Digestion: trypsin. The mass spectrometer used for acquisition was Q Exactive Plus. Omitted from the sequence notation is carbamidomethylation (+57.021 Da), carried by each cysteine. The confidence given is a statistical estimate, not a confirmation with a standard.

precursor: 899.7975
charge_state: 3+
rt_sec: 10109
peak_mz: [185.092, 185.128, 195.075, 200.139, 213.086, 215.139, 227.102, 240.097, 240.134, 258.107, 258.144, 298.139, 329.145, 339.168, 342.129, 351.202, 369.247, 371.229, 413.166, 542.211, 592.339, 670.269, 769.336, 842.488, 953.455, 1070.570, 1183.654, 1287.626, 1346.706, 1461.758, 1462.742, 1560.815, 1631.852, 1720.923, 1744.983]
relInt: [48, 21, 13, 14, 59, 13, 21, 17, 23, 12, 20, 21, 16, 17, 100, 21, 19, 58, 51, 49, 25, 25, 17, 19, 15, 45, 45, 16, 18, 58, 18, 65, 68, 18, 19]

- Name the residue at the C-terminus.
  Lysine (K).

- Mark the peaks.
  - 351.202: y3 +GFK
- 240.134: y4 2+ +Q
- 592.339: y5 +L
- 842.488: y7 +HL
- 1070.570: y9 +NN
- 1183.654: y10 +L
- 1461.758: y12 +DY
- 1560.815: y13 +V
- 1631.852: y14 +A
- 213.086: b2 +DP
- 342.129: b3 +E
- 413.166: b4 +A
- 542.211: b5 +E
- 670.269: b6 +Q
- 769.336: b7 +V
- 953.455: b9 +AL
- 195.075: b2-H2O
- 185.092: a2
- 185.128: int. AL
- 227.102: int. PE
- 240.097: int. EQ-H2O
- 258.107: int. EQ
- 298.139: int. PEA
- 329.145: int. AEQ
- 369.247: int. ALLA

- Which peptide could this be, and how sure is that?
  DPEAEQVALLAVDYLNNHLLQGFK
Match confidence: 99%

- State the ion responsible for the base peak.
  m/z 342.129 is labelled b3, which refers to the first 3 residues (DPE), charge 1+.

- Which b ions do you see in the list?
  b2, b3, b4, b5, b6, b7 and b9.